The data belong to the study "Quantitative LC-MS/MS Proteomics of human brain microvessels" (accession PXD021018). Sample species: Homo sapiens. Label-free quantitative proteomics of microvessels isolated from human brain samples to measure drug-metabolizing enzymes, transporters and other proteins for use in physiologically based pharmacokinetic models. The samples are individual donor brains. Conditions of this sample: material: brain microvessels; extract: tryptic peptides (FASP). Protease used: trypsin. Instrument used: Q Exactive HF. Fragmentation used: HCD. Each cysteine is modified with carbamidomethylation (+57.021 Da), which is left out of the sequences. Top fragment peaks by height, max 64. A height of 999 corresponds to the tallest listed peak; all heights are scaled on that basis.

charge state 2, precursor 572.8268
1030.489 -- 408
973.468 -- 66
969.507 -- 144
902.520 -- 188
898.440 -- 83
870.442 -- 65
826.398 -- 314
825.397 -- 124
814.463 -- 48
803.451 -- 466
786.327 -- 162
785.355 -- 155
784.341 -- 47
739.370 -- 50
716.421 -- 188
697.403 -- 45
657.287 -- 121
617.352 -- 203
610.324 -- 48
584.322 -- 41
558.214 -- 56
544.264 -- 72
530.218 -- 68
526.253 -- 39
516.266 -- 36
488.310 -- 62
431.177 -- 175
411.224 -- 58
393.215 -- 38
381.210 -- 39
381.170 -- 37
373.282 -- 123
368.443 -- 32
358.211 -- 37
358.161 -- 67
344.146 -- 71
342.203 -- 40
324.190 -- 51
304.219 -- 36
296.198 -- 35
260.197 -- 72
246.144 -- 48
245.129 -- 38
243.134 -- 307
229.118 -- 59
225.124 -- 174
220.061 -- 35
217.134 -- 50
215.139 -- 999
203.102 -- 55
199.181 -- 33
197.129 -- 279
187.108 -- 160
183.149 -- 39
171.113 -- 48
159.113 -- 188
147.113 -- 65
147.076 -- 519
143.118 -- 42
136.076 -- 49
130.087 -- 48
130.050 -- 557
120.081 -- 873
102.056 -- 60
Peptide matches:
* ELVSVEDLLK - 0.99
Elemental formula: C51H89N11O18; Precursor error: +0.3 ppm; Share of listed intensity explained: 38%; Cleavages seen: 8 of 9; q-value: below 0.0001; Protein: Mitochondrial fission 1 protein (FIS1, Q9Y3D6); Protein positions: 7-16; Cleavage: one end was not made by the enzyme; Order not shown by the fragments: E1-L2
Fragment matches: 215.139 a(2); 803.451 y(7); 243.134 b(2); 617.352 y(5); 902.520 y(8); 716.421 y(6); 431.177 internal-SVED; 225.124 b(2)-H2O; 373.282 y(3); 260.197 y(2); 344.146 internal-VED; 358.161 internal-EDL; 147.113 y(1); 488.310 y(4); 102.056 a(1); 411.224 b(4)-H2O; 324.190 b(3)-H2O; 130.087 y(1)-NH3; 342.203 b(3)